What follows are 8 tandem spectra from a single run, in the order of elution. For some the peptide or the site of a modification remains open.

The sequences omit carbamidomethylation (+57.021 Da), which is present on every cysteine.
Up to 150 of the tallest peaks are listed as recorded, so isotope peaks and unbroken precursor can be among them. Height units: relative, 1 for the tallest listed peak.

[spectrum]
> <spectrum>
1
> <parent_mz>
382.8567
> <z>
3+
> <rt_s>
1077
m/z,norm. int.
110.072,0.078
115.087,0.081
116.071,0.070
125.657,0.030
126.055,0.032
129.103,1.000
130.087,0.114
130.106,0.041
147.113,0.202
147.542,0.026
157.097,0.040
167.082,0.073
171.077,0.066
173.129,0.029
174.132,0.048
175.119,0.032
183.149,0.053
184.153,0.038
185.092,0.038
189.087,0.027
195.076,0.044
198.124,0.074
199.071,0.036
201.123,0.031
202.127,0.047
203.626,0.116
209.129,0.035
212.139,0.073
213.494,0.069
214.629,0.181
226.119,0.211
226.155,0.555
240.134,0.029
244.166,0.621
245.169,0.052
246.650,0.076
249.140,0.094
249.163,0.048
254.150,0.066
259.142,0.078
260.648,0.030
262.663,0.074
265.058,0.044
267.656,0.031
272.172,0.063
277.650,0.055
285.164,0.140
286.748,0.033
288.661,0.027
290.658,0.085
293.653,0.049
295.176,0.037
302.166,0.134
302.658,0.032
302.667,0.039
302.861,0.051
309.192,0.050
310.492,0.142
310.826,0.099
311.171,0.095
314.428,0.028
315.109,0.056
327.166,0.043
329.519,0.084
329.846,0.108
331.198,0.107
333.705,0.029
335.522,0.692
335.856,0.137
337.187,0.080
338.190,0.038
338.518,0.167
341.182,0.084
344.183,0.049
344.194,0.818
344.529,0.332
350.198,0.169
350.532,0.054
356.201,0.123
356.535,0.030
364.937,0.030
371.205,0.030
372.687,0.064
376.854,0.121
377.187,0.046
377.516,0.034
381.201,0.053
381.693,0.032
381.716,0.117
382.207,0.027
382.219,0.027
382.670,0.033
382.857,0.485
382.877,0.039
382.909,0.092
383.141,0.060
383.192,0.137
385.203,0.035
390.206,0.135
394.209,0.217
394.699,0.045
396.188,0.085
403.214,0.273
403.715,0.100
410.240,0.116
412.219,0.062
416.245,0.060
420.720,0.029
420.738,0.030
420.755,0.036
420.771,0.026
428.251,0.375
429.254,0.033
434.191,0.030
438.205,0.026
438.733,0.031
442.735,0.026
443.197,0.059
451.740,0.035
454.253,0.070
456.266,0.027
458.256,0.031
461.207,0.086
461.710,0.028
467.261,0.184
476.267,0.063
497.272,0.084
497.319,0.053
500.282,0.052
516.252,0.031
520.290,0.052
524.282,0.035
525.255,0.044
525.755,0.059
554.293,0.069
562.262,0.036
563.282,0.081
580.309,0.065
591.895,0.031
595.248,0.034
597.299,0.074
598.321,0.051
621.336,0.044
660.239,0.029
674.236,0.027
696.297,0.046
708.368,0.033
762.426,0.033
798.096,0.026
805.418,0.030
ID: PKPQTS[Phospho]PSPK
Probability: 90%
Not ruled out: PKPQT[Phospho]SPSPK [10%]
The fragments leave the site open.
Ion assignments, assuming the first: 147.113 = y1 | 244.166 = y2 | 331.198 = y3 | 428.251 = y4 | 214.629 = y4^2+ | 595.248 = y5 | 696.297 = y6 | 461.207 = y8^2+ | 525.255 = y9^2+ | 226.155 = b2 | 129.103 = y1-18 | 130.087 = y1-17 | 157.097 = y3-18^2+ | 410.240 = y4-18 | 497.272 = y5-98 | 249.140 = y5-98^2+ | 598.321 = y6-98 | 412.219 = y8-98^2+ | 476.267 = y9-98^2+ | 516.252 = y9-18^2+ | 209.129 = b2-17 | 267.656 = b5-18^2+ | 621.336 = b6-98 | 311.171 = b6-98^2+ | 805.418 = b8-98 | 403.214 = b8-98^2+ | 443.197 = b8-18^2+ | 451.740 = b9-98^2+ | 350.198 = precursor-98^3+ | 376.854 = precursor-18^3+ | 382.857 = precursor^3+ | 327.166 = internal PQT | 130.106 = y1-18 iso1 | 245.169 = y2 iso1 | 350.532 = precursor-98^3+ iso1 | 377.187 = precursor-18^3+ iso1 | 403.715 = b8-98^2+ iso1 | 429.254 = y4 iso1 | 461.710 = y8^2+ iso1

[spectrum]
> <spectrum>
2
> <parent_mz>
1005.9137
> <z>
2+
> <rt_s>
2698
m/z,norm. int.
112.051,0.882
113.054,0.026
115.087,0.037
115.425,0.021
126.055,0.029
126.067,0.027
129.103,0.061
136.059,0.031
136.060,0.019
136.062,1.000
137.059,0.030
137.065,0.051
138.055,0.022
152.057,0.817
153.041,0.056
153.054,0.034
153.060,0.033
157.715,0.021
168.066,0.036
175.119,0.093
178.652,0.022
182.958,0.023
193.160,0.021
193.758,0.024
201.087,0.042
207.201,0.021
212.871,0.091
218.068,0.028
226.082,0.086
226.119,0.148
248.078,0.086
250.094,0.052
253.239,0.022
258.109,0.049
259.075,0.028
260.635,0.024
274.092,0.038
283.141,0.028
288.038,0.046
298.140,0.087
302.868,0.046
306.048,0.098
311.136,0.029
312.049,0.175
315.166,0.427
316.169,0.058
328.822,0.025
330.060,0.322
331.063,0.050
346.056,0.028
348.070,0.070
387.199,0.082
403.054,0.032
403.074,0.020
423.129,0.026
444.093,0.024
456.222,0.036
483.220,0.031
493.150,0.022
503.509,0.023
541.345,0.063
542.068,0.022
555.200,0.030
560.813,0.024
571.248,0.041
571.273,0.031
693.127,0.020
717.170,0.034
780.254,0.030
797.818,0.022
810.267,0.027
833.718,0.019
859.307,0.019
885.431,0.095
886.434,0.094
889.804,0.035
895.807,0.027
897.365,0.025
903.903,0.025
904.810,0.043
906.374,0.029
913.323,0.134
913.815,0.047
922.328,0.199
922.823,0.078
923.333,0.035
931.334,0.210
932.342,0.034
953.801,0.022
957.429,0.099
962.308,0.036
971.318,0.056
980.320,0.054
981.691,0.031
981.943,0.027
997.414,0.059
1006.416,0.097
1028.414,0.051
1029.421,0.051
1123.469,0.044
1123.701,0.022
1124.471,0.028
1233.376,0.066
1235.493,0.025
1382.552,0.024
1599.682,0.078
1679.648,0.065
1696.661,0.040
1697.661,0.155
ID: AEGAATEEEGT[Phospho]PKESEPQA
Probability: 75%
Not ruled out: another sequence or form [25%]
Ion assignments: 315.166 = y3 | 885.431 = y8 | 1123.469 = y10 | 201.087 = b2 | 258.109 = b3 | 1696.661 = b16 | 897.365 = b17^2+ | 298.140 = y3-17 | 1235.493 = y11-17 | 797.818 = y14-17^2+ | 311.136 = b4-18 | 483.220 = b6-18 | 1028.414 = b11-98 | 1679.648 = b16-17 | 316.169 = y3 iso1 | 886.434 = y8 iso1 | 1029.421 = b11-98 iso1 | 1124.471 = y10 iso1

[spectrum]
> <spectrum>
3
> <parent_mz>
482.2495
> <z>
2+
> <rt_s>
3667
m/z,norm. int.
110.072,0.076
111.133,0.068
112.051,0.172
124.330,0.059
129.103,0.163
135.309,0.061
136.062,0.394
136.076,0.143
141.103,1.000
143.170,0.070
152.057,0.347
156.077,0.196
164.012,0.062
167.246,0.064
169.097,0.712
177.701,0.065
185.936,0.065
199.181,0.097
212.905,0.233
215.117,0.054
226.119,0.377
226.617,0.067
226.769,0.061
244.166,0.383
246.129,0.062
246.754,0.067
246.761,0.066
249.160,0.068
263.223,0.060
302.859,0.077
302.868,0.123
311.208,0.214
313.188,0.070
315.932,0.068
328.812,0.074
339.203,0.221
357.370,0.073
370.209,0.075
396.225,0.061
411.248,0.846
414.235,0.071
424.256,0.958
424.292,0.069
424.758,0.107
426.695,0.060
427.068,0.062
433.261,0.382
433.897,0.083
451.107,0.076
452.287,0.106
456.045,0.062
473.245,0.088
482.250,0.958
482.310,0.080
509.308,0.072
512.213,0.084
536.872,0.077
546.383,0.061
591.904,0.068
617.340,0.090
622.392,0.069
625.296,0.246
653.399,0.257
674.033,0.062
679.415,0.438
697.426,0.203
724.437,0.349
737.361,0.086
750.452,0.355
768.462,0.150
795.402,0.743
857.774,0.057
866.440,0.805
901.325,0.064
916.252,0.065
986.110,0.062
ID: PAGLLTS[Phospho]PK
Probability: 98%
Ion assignments: 244.166 = y2 | 512.213 = y4 | 625.296 = y5 | 795.402 = y7 | 866.440 = y8 | 169.097 = b2 | 226.119 = b3 | 339.203 = b4 | 452.287 = b5 | 129.103 = y1-18 | 313.188 = y3-98 | 414.235 = y4-98 | 697.426 = y7-98 | 768.462 = y8-98 | 141.103 = a2 | 311.208 = a4 | 424.292 = a5 | 433.261 = precursor-98^2+ | 473.245 = precursor-18^2+ | 482.250 = precursor^2+

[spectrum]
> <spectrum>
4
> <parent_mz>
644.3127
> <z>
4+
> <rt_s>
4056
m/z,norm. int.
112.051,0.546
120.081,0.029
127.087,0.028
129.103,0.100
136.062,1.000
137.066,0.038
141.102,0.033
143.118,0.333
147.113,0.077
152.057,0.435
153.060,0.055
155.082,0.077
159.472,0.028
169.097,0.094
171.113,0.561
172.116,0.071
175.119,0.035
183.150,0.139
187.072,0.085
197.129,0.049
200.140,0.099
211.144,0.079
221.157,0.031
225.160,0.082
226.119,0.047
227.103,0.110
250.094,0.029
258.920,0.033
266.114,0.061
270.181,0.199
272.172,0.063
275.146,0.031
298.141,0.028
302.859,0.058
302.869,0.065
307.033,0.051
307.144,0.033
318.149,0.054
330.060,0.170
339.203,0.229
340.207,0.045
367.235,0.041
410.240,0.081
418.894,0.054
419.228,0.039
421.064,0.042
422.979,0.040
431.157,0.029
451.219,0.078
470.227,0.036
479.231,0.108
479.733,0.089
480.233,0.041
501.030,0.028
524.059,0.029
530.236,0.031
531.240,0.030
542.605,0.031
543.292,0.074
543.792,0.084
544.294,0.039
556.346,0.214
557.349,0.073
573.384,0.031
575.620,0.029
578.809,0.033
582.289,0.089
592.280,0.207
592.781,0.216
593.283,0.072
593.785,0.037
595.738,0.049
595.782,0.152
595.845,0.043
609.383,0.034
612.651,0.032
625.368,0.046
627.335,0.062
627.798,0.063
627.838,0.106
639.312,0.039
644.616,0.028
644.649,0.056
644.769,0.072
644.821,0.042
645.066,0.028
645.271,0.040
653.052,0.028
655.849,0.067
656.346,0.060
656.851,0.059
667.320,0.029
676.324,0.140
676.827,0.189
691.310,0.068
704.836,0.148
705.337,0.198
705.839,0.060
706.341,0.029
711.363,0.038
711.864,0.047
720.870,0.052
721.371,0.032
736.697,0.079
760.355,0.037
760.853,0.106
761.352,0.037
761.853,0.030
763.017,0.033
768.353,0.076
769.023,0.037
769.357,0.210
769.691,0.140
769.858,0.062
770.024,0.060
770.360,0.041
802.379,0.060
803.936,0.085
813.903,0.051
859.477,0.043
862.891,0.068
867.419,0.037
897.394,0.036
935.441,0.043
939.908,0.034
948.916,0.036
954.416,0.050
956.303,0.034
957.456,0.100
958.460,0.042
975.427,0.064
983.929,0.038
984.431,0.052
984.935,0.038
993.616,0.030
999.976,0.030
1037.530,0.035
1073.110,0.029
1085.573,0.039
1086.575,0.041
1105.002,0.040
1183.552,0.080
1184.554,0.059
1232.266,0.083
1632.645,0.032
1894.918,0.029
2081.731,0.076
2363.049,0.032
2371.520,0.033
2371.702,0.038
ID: AVVPLQAGDGEEGPAPEPHS[Phospho]PPSKK
Probability: 99%
Ion assignments: 147.113 = y1 | 556.346 = y5 | 957.456 = y8 | 479.231 = y8^2+ | 1183.552 = y10 | 592.280 = y10^2+ | 627.798 = y11^2+ | 676.324 = y12^2+ | 451.219 = y12^3+ | 704.836 = y13^2+ | 470.227 = y13^3+ | 769.357 = y14^2+ | 983.929 = y19^2+ | 769.023 = y22^3+ | 171.113 = b2 | 270.181 = b3 | 367.235 = b4 | 1037.530 = b11 | 129.103 = y1-18 | 625.368 = y6-98 | 705.337 = y6-18 | 859.477 = y8-98 | 1085.573 = y10-98 | 543.292 = y10-98^2+ | 578.809 = y11-98^2+ | 627.335 = y12-98^2+ | 667.320 = y12-18^2+ | 655.849 = y13-98^2+ | 760.355 = y14-18^2+ | 939.908 = y18-17^2+ | 975.427 = y19-17^2+ | 143.118 = a2 | 226.119 = internal GPA | 298.141 = internal APE | 339.203 = internal PLQ | 410.240 = internal PLQA | 582.289 = internal PLQAGD | 172.116 = b2 iso1 | 340.207 = internal PLQ iso1 | 479.733 = y8^2+ iso1 | 480.233 = y8^2+ iso2 | 543.792 = y10-98^2+ iso1 | 544.294 = y10-98^2+ iso2 | 557.349 = y5 iso1 | 592.781 = y10^2+ iso1 | 593.283 = y10^2+ iso2 | 593.785 = y10^2+ iso3 | 656.346 = y13-98^2+ iso1 | 656.851 = y13-98^2+ iso2 | 676.827 = y12^2+ iso1 | 706.341 = y6-18 iso1 | 769.858 = y14^2+ iso1 | 770.360 = y14^2+ iso2 | 958.460 = y8 iso1 | 984.431 = y19^2+ iso1 | 984.935 = y19^2+ iso2 | 1086.575 = y10-98 iso1 | 1184.554 = y10 iso1

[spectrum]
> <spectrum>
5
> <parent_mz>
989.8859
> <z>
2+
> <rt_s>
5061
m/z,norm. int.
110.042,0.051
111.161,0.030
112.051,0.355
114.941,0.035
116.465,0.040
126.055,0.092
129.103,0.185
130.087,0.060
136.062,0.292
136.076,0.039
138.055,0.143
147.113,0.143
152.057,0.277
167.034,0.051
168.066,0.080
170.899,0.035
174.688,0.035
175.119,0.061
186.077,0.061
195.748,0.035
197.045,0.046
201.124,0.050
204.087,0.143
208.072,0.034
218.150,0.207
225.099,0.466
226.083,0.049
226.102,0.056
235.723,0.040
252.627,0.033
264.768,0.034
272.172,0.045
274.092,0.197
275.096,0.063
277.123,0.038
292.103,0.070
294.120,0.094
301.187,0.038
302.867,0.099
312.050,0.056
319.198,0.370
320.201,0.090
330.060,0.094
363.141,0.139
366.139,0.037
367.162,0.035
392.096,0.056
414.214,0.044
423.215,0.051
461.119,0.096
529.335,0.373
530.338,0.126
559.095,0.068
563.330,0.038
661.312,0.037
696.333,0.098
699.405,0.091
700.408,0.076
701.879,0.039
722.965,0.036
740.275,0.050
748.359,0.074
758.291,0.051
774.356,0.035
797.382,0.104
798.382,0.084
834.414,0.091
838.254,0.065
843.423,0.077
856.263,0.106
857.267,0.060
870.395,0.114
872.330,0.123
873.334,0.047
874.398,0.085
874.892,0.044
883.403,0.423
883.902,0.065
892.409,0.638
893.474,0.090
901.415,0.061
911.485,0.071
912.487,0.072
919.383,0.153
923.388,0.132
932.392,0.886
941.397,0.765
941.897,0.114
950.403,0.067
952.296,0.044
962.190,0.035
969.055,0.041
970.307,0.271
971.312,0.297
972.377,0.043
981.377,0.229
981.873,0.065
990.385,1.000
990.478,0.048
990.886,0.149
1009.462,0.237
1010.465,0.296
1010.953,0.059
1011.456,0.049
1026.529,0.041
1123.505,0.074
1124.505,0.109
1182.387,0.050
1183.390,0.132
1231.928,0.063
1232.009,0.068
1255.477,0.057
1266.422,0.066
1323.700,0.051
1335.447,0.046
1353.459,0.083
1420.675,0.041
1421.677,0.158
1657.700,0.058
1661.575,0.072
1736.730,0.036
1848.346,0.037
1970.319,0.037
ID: SHS[Phospho]S[Phospho]PSLNPDTS[Phospho]PITAK
Probability: 95%
Ion assignments: 147.113 = y1 | 218.150 = y2 | 319.198 = y3 | 529.335 = y5 | 696.333 = y6 | 797.382 = y7 | 1009.462 = y9 | 1123.505 = y10 | 1420.675 = y13 | 225.099 = b2 | 392.096 = b3 | 559.095 = b4 | 856.263 = b7 | 970.307 = b8 | 1182.387 = b10 | 129.103 = y1-18 | 130.087 = y1-17 | 201.124 = y2-17 | 301.187 = y3-18 | 699.405 = y7-98 | 911.485 = y9-98 | 294.120 = b3-98 | 461.119 = b4-98 | 758.291 = b7-98 | 838.254 = b7-18 | 872.330 = b8-98 | 952.296 = b8-18 | 981.377 = precursor-17^2+ | 226.102 = b2 iso1 | 320.201 = y3 iso1 | 530.338 = y5 iso1 | 700.408 = y7-98 iso1 | 798.382 = y7 iso1 | 857.267 = b7 iso1 | 873.334 = b8-98 iso1 | 912.487 = y9-98 iso1 | 971.312 = b8 iso1 | 981.873 = precursor-17^2+ iso1 | 1010.465 = y9 iso1

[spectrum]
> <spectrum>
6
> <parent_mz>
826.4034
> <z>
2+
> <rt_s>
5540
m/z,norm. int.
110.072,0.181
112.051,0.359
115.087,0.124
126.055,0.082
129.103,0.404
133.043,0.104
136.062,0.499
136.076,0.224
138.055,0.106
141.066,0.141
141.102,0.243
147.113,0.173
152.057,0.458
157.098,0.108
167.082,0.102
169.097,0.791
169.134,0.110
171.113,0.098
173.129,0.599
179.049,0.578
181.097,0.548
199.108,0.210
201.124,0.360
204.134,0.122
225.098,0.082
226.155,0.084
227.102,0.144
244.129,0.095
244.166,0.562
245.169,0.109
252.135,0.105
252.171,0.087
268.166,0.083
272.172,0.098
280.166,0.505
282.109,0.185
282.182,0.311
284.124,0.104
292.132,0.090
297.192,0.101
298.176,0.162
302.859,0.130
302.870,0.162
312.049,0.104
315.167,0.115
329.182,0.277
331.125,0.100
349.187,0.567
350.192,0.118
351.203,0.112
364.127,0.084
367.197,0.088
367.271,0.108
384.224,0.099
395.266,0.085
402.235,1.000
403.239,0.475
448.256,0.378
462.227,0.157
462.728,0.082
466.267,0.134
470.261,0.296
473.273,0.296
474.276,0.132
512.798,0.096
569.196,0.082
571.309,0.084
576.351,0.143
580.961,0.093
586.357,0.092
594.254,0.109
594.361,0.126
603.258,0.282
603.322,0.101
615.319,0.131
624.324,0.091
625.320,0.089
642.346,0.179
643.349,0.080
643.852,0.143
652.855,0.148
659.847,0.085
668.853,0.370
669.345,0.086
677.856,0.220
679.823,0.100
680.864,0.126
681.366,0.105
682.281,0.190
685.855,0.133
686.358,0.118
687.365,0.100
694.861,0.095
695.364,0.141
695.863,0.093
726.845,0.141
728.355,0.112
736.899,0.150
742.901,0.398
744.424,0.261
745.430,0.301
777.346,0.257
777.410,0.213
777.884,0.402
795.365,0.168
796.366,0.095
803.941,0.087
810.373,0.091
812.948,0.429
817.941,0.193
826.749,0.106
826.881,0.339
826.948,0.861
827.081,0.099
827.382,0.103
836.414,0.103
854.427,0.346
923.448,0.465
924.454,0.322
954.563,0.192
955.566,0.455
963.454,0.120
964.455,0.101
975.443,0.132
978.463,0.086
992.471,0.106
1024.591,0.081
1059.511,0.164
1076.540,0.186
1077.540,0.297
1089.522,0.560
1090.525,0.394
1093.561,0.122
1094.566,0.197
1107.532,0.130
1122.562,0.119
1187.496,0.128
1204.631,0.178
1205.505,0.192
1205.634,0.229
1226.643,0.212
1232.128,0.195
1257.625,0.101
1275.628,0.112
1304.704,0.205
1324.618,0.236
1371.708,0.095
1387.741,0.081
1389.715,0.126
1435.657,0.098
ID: TVQS[Phospho]N[Deamidated]SPISALAPTGK
Probability: 65%
Not ruled out: another sequence or form [35%]
Ion assignments: 147.113 = y1 | 204.134 = y2 | 402.235 = y4 | 473.273 = y5 | 586.357 = y6 | 744.424 = y8 | 954.563 = y10 | 201.124 = b2 | 329.182 = b3 | 129.103 = y1-18 | 384.224 = y4-18 | 173.129 = a2 | 777.410 = precursor-98^2+ | 403.239 = y4 iso1 | 474.276 = y5 iso1

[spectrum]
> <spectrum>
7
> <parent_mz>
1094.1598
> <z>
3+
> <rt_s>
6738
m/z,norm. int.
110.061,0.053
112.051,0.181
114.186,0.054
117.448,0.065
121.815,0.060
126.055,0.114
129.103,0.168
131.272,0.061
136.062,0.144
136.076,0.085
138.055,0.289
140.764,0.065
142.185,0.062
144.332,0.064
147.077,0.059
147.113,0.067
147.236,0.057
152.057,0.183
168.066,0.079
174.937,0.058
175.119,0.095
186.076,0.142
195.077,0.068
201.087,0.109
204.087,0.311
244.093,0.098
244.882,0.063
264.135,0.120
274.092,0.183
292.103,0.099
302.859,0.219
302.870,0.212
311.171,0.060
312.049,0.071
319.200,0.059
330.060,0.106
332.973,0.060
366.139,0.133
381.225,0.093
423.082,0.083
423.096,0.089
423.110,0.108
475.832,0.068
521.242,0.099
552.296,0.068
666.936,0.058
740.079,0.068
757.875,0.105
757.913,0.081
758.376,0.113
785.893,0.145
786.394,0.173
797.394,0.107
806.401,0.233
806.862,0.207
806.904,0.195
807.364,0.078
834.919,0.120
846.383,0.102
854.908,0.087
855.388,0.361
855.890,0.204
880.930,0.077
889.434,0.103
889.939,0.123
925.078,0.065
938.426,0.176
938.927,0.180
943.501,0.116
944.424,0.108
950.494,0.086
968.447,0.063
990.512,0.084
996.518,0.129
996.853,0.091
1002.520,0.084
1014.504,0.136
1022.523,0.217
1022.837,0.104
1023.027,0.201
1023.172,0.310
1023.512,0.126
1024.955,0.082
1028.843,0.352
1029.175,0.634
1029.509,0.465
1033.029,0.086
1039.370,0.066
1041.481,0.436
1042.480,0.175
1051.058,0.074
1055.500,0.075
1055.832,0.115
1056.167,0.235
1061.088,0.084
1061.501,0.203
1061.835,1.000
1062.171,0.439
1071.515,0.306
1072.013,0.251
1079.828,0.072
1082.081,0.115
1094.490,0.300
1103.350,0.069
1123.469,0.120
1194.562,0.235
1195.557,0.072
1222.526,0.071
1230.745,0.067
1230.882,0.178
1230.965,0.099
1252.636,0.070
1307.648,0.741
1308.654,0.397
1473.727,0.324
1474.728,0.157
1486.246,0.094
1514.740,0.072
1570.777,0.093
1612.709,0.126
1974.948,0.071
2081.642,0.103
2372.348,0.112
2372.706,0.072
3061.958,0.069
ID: VKEVHDELEDLPS[Phospho]PPPPLS[Phospho]PPPTTS[Phospho]PHK
Probability: 75%
Not ruled out: VKEVHDELEDLPS[Phospho]PPPPLS[Phospho]PPPT[Phospho]TSPHK [10%]; VKEVHDELEDLPS[Phospho]PPPPLS[Phospho]PPPTT[Phospho]SPHK [5%]
The fragments leave the site open.
Ion assignments, assuming the first: 147.113 = y1 | 381.225 = y3 | 944.424 = y8 | 1041.481 = y9 | 521.242 = y9^2+ | 1612.709 = y14 | 806.862 = y14^2+ | 855.388 = y15^2+ | 1222.526 = y21^2+ | 950.494 = b8 | 1194.562 = b10 | 1307.648 = b11 | 129.103 = y1-18 | 943.501 = y9-98 | 1514.740 = y14-98 | 757.875 = y14-98^2+ | 806.401 = y15-98^2+ | 846.383 = y15-18^2+ | 938.426 = y17-98^2+ | 1473.727 = b13-98 | 1570.777 = b14-98 | 785.893 = b14-98^2+ | 1071.515 = b19-98^2+ | 1061.501 = precursor-98^3+ | 758.376 = y14-98^2+ iso1 | 786.394 = b14-98^2+ iso1 | 806.904 = y15-98^2+ iso1 | 807.364 = y14^2+ iso1 | 855.890 = y15^2+ iso1 | 938.927 = y17-98^2+ iso1 | 1042.480 = y9 iso1 | 1072.013 = b19-98^2+ iso1 | 1195.557 = b10 iso1 | 1308.654 = b11 iso1 | 1474.728 = b13-98 iso1

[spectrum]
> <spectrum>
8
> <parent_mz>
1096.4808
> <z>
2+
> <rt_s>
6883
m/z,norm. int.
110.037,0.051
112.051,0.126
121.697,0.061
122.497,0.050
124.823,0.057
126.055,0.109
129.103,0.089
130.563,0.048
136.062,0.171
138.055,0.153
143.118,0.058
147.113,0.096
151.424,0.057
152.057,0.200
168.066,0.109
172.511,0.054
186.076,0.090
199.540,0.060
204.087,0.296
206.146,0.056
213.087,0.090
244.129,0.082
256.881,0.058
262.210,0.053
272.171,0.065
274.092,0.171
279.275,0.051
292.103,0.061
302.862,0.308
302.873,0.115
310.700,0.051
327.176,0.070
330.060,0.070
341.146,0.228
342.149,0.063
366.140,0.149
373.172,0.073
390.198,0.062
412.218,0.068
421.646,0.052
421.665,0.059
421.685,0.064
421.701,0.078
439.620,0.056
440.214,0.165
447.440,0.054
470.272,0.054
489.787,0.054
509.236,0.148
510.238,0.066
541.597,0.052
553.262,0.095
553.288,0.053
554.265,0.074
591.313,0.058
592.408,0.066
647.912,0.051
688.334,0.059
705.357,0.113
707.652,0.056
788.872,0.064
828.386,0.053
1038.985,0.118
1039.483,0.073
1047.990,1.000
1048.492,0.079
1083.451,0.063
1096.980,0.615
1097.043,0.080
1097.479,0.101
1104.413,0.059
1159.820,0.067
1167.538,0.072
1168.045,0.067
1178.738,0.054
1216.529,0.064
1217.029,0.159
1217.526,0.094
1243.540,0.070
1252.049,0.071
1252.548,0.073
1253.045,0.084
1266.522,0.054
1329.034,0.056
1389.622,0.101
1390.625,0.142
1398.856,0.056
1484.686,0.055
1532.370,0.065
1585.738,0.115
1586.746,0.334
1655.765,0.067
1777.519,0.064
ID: PDQVS[Phospho]PVSEMTSTSLYQDK
Probability: 90%
Ion assignments: 147.113 = y1 | 390.198 = y3 | 553.262 = y4 | 1389.622 = y12 | 1585.738 = y14 | 213.087 = b2 | 341.146 = b3 | 440.214 = b4 | 129.103 = y1-18 | 244.129 = y2-18 | 373.172 = y3-17 | 509.236 = b5-98 | 705.357 = b7-98 | 412.218 = a4 | 342.149 = b3 iso1 | 510.238 = b5-98 iso1 | 1390.625 = y12 iso1

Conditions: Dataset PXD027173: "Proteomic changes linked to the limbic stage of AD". Sample: Homo sapiens. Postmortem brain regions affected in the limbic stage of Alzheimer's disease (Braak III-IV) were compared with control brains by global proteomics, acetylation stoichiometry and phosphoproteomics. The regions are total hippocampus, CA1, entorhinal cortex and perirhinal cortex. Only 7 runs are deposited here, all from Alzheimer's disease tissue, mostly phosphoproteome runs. Sample details: material: brain tissue, entorhinal cortex; clinical group: Alzheimer's disease (Braak stage III-IV); extract: Fe(III)-IMAC phosphopeptide enrichment. The enzyme used for digestion was trypsin. Fragmentation was carried out by HCD, with Q Exactive HF as the instrument.